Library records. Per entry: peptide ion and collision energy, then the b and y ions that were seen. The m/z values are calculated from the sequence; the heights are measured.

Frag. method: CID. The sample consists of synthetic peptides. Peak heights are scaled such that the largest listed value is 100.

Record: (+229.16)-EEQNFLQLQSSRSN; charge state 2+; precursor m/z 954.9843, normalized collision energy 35
845.442 100 = b12^2+
919.459 75 = y8
1118.568 68 = b7
877.425 64 = b5
990.509 55 = b6
488.255 50 = b2
888.958 48 = b13^2+
730.357 39 = b4
791.401 32 = y7
1231.652 30 = b8
1359.711 30 = b9
359.213 25 = b1
1032.543 25 = y9
550.258 20 = y5
1533.775 20 = b11
1179.612 18 = y10
1293.655 18 = y11
1421.713 18 = y12
1550.756 18 = y13
678.317 16 = y6
460.233 11 = y8^2+
616.314 11 = b3
775.882 11 = y13^2+
1446.743 7 = b10
463.226 5 = y4
647.331 5 = y11^2+
376.194 2 = y3
590.309 2 = y10^2+

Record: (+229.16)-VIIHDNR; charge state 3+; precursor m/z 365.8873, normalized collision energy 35
404.189 100 = y3
289.162 52 = y2
555.407 52 = b3
442.323 42 = b2
271.128 38 = y4^2+
541.248 25 = y4
346.736 17 = b4^2+
329.239 10 = b1
461.271 6 = b6^2+
327.670 5 = y5^2+
175.119 4 = y1
384.212 2 = y6^2+
654.332 2 = y5

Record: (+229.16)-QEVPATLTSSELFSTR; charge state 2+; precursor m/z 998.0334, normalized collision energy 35
1409.727 100 = y13
487.271 56 = b2
586.340 47 = b3
1508.796 16 = y14
358.229 13 = b1
623.351 9 = y5
1027.505 9 = y9
1637.838 9 = y15
968.561 7 = b7
1140.589 7 = y10
1241.637 7 = y11
855.477 6 = b6
926.458 6 = y8
754.430 5 = b5
839.426 5 = y7
1372.716 5 = b11
1312.674 4 = y12
683.393 3 = b4
819.423 3 = y15^2+
1069.609 3 = b8
1485.800 3 = b12
510.267 2 = y4
752.394 2 = y6
1632.868 2 = b13
1820.948 2 = b15
363.199 1 = y3
570.798 1 = y10^2+
1156.641 1 = b9
1243.673 1 = b10

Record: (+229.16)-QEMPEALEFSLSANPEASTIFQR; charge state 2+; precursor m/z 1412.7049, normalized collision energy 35
1048.542 100 = y9
1320.654 89 = y12
1391.671 83 = b10
1504.755 77 = b11
1157.571 57 = b8
1776.868 54 = b14
1667.839 49 = y15
1162.585 46 = y10
618.312 43 = b3
1304.639 43 = b9
1433.738 40 = y13
1520.770 40 = y14
915.444 37 = b6
487.271 34 = b2
1028.528 34 = b7
1233.622 34 = y11
1591.787 34 = b12
1796.881 29 = y16
1981.003 29 = y18
822.447 26 = y7
844.407 26 = b5
955.486 23 = y17^2+
898.944 17 = y16^2+
1169.573 17 = y21^2+
1909.965 17 = y17
1662.825 14 = b13
751.410 11 = y6
715.365 9 = b4
951.489 9 = y8
1055.526 9 = y19^2+
1104.053 9 = y20^2+
563.330 6 = y4
617.315 6 = y11^2+
760.889 6 = y14^2+
991.005 6 = y18^2+
664.378 3 = y5
834.423 3 = y15^2+

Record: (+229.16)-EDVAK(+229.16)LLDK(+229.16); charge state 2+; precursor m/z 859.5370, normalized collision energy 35
1342.798 100 = b8
376.276 75 = y1
671.903 74 = b8^2+
622.921 57 = y7^2+
680.434 29 = y8^2+
474.240 27 = b2
1244.834 24 = y7
717.471 16 = y4
1001.603 16 = b5
1114.687 16 = b6
1227.771 15 = b7
573.308 13 = b3
491.303 10 = y2
604.387 10 = y3
1145.766 9 = y6
359.213 7 = b1
644.345 7 = b4
1074.729 6 = y5
1359.861 6 = y8
614.389 5 = b7^2+
557.847 4 = b6^2+
501.305 3 = b5^2+
537.868 3 = y5^2+

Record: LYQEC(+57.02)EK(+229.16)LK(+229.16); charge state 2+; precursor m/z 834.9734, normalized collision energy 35
696.900 100 = y7^2+
568.349 64 = y5^2+
778.431 58 = y8^2+
376.276 48 = y1
632.870 40 = y6^2+
1293.671 38 = b8
489.360 32 = y2
1180.587 32 = b7
846.618 28 = y3
1135.691 22 = y5
1264.734 16 = y6
975.660 13 = y4
823.329 8 = b6
488.334 7 = y4^2+
534.256 4 = b4
1392.792 4 = y7
405.213 3 = b3
647.339 3 = b8^2+
694.286 3 = b5
590.797 2 = b7^2+
277.155 1 = b2